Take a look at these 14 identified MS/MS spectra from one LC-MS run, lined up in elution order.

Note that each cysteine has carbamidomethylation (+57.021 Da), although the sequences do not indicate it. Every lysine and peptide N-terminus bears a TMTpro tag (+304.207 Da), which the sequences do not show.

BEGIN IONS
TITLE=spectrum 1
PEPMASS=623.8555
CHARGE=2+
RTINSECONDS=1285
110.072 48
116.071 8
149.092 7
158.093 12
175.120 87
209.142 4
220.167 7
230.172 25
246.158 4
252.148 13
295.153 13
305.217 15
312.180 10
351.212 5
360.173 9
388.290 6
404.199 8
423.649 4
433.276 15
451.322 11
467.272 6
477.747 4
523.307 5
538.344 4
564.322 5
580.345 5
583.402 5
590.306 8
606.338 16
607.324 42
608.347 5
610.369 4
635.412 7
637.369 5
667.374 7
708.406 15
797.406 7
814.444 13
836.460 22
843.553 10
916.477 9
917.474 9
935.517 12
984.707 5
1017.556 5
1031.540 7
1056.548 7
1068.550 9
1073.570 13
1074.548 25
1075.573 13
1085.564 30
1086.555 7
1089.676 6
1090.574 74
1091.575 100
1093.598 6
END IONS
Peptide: QFGAQVHR (confidence 99%)
Modified residues: only the fixed ones | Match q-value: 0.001
Annotated peaks: {"y1": 175.120, "immonium H": 110.072, "b5": 836.460, "b1": 433.276, "cleaved tag": 305.217, "b4": 708.406, "y7": 814.444, "y2-NH3": 295.153, "y1-NH3": 158.093, "y2": 312.180, "y7-NH3": 797.406, "y6": 667.374, "b3": 637.369, "b2": 580.345}

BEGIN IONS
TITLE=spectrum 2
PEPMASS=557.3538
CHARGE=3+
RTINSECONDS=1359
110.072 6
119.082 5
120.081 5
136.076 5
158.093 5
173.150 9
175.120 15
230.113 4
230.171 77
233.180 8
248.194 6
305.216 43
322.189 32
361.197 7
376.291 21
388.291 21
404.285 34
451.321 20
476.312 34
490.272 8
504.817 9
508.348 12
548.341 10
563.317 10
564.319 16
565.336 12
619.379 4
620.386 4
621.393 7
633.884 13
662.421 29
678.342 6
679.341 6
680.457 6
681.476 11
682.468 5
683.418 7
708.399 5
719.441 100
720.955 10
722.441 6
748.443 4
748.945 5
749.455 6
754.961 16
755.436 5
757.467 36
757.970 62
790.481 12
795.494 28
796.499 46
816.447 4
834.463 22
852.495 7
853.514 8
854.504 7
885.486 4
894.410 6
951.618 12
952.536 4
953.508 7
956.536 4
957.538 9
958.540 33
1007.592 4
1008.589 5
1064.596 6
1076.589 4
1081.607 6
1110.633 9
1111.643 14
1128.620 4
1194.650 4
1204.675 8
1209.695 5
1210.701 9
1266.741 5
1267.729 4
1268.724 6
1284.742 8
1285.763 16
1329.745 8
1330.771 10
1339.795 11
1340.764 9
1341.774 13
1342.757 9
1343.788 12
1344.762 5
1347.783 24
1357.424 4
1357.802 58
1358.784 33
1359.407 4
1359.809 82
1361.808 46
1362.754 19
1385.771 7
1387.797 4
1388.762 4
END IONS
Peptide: VKDGPGGK (confidence 99%)
Modified residues: only the fixed ones | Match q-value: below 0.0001
Annotated peaks: {"y5": 719.441, "cleaved tag": 305.216, "b1": 404.285, "b3++": 476.312, "y4": 662.421, "y6": 834.463, "a1": 376.291, "y1": 451.321, "y7++": 633.884, "b3": 951.618, "y2": 508.348, "y3-NH3": 548.341, "b4++": 504.817, "y6-H2O": 816.447}

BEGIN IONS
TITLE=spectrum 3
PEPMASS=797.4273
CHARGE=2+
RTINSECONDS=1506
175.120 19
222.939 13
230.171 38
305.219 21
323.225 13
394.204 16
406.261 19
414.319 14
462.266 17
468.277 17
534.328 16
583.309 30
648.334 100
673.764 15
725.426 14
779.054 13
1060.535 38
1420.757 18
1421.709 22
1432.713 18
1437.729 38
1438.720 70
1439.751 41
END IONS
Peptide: TQPLSDGEVTSR (confidence 90%)
Modified residues: only the fixed ones | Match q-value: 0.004
Annotated peaks: {"y6": 648.334, "y10": 1060.535, "y1": 175.120, "b1": 406.261, "y4": 462.266, "b2": 534.328}

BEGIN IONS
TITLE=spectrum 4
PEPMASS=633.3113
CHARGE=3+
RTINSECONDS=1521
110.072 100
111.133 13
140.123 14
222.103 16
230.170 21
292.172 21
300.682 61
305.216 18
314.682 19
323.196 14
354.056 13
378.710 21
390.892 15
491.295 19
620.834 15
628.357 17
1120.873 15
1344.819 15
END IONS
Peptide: WHQLQNENHVSSD (confidence 90%)
Modified residues: only the fixed ones | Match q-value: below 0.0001
Annotated peaks: {"immonium H": 110.072, "b3++": 378.710, "b2++": 314.682, "b1": 491.295, "cleaved tag": 305.216, "b2": 628.357, "b7++": 620.834}

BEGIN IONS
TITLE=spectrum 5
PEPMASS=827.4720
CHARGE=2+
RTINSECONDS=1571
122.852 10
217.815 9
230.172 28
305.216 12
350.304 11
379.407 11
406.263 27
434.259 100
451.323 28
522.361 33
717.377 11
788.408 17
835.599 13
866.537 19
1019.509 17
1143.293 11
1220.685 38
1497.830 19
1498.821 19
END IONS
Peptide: EPGEAGSSIAK (confidence 99%)
Modified residues: only the fixed ones | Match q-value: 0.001
Annotated peaks: {"b1": 434.259, "y10": 1220.685, "y2": 522.361, "y1": 451.323, "a1": 406.263, "y6": 866.537, "b8": 1019.509, "b5": 788.408, "cleaved tag": 305.216, "b4": 717.377}

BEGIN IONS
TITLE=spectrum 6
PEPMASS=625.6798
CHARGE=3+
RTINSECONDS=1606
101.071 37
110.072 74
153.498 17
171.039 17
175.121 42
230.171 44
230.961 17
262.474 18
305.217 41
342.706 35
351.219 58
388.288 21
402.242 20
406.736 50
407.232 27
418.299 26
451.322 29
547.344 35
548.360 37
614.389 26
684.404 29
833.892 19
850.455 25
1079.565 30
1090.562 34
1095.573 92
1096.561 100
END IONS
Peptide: LEHQYAQSYK (confidence 99%)
Modified residues: only the fixed ones | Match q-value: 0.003
Annotated peaks: {"immonium H": 110.072, "b4++": 406.736, "cleaved tag": 305.217, "immonium Q": 101.071, "b3++": 342.706, "b2": 547.344, "b3": 684.404, "y1": 451.322, "b1": 418.299, "y2": 614.389}

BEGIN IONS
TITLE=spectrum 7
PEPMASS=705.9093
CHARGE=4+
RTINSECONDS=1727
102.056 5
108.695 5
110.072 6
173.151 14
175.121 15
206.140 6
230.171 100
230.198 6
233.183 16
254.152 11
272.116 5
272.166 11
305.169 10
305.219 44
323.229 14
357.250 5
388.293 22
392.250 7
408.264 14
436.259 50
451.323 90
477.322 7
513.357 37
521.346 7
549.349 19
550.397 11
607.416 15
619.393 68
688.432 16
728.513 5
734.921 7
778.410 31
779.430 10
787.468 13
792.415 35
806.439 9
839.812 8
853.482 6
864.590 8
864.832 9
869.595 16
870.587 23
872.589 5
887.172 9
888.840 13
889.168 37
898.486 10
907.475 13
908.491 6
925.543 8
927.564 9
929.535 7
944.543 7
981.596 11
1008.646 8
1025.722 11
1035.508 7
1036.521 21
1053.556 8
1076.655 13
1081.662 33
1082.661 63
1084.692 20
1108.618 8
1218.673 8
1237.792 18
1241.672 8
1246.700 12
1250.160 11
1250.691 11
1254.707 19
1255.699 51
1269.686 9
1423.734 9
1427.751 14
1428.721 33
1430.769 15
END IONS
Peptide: MLGGDEEKDPDAAKK (confidence 90%)
Modified residues: only the fixed ones | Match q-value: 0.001
Annotated peaks: {"y1": 451.323, "y6++": 619.393, "b1": 436.259, "cleaved tag": 305.219, "y4++": 513.357, "b9++": 792.415, "b5": 778.410, "b7": 1036.521, "b2": 549.349, "y6": 1237.792, "a1": 408.264, "internal PDAAK": 787.468, "b6": 907.475, "y4": 1025.722, "b8++": 734.921, "a2": 521.346, "immonium E": 102.056}

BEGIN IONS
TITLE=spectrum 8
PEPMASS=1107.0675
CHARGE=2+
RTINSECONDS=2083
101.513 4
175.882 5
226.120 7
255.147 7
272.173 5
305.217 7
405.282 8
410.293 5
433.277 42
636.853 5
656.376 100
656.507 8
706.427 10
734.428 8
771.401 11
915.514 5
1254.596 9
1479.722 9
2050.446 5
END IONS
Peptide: QPGFPQPSPSDDPSLSPR (confidence 90%)
Modified residues: only the fixed ones | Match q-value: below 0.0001
Annotated peaks: {"y6": 656.376, "b1": 433.277, "y7": 771.401, "a4": 706.427, "y12": 1254.596, "y14": 1479.722, "a1": 405.282, "b4": 734.428, "y2-NH3": 255.147, "cleaved tag": 305.217, "internal PQ": 226.120, "y2": 272.173}

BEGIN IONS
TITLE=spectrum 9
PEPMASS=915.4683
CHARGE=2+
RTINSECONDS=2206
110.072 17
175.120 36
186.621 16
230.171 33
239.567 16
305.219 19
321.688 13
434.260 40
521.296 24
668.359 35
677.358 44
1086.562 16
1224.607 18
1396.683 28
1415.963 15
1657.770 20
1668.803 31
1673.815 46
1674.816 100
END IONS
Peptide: ESFLNEEAVSASSR (confidence 90%)
Modified residues: only the fixed ones | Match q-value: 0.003
Annotated peaks: {"y7": 677.358, "b1": 434.260, "y1": 175.120, "b3": 668.359, "y13": 1396.683, "b2": 521.296, "b8": 1224.607}

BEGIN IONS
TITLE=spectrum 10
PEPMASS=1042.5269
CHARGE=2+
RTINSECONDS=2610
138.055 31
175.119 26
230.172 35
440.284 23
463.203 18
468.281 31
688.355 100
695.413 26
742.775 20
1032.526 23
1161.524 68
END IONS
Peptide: YGGLLDETQDAQWQR (confidence 90%)
Modified residues: only the fixed ones | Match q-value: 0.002
Annotated peaks: {"y5": 688.355, "y9": 1161.524, "b1": 468.281, "b4": 695.413, "y1": 175.119, "a1": 440.284}

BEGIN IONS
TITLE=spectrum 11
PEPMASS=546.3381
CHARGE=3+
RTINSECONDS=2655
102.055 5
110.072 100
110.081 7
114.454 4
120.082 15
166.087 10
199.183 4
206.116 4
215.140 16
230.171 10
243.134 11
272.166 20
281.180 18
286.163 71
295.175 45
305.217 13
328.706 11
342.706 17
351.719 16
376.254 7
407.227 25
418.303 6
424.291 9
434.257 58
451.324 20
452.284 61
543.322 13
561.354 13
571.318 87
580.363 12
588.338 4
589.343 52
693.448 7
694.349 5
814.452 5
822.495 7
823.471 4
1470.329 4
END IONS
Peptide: FHLLELEK (confidence 99%)
Modified residues: only the fixed ones | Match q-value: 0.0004
Annotated peaks: {"immonium H": 110.072, "b1": 452.284, "b2": 589.343, "b2++": 295.175, "y1": 451.324, "internal LE-CO": 215.140, "b3++": 351.719, "immonium F": 120.082, "a2": 561.354, "cleaved tag": 305.217, "y2": 580.363, "internal LE": 243.134, "a1": 424.291, "y4": 822.495, "y3": 693.448, "immonium E": 102.055}

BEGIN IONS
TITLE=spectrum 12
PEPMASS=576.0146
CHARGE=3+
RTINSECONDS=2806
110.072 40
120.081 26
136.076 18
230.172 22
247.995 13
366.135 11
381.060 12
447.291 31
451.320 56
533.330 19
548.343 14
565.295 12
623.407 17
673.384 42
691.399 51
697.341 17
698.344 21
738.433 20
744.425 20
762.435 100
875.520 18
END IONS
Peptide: LDASAILDTAK (confidence 99%)
Modified residues: only the fixed ones | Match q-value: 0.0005
Annotated peaks: {"b5": 762.435, "y1": 451.320, "b4": 691.399, "b4-H2O": 673.384, "b5-H2O": 744.425, "y4": 738.433, "b2": 533.330, "b6": 875.520, "y3": 623.407}

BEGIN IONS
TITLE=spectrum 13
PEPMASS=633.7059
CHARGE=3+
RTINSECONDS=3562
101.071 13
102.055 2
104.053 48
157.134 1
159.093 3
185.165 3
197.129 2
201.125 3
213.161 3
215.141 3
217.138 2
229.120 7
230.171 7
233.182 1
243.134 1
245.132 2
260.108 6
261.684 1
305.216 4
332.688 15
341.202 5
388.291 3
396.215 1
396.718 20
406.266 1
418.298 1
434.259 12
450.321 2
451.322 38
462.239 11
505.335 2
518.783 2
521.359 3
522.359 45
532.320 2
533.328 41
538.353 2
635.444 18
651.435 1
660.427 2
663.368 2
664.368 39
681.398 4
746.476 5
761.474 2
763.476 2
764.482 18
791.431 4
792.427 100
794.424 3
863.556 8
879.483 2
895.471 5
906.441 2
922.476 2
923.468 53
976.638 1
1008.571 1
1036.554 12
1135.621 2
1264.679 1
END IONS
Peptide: EVMQMLVELAK (confidence 99%)
Modified residues: only the fixed ones | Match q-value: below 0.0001
Annotated peaks: {"b4": 792.427, "b5": 923.468, "immonium M": 104.053, "y2": 522.359, "b2": 533.328, "b3": 664.368, "y1": 451.322, "y3": 635.444, "y4": 764.482, "immonium Q": 101.071, "b6": 1036.554, "b1": 434.259, "y5": 863.556, "internal VE": 229.120, "internal MQ": 260.108, "a5": 895.471, "y4-H2O": 746.476, "cleaved tag": 305.216, "internal LV-CO": 185.165, "internal LV": 213.161, "internal EL-CO": 215.141, "internal VE-CO": 201.125, "immonium E": 102.055, "internal ML-CO": 217.138, "internal ML": 245.132, "a2": 505.335, "b7": 1135.621, "b5-NH3": 906.441, "y2++": 261.684, "a1": 406.266, "internal EL": 243.134, "y6": 976.638}

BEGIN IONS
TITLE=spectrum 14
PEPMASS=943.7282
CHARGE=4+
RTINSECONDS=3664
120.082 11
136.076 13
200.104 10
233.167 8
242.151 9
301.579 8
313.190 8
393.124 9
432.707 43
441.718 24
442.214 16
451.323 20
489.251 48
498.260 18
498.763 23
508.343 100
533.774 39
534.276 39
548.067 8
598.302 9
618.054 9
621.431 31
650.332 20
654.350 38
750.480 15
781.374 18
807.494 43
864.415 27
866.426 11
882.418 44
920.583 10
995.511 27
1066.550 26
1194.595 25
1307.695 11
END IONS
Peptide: SEEMTLAQLFLQSEAAYCCVSELGELGK (confidence 90%)
Modified residues: only the fixed ones | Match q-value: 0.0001
Annotated peaks: {"y2": 508.343, "b5": 882.418, "y5": 807.494, "y3": 621.431, "b5-H2O": 864.415, "b6": 995.511, "b7": 1066.550, "b8": 1194.595, "b3": 650.332, "y1": 451.323, "b4": 781.374, "y4": 750.480, "immonium Y": 136.076, "immonium F": 120.082, "b9": 1307.695, "internal AQ": 200.104, "y6": 920.583, "internal QL": 242.151, "internal LAQ": 313.190}

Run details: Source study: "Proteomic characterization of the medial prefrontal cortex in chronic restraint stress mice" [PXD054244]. Source species: Mus musculus. Sample conditions: material: medial prefrontal cortex. Digested with trypsin. Analysis was carried out on Orbitrap Fusion Lumos.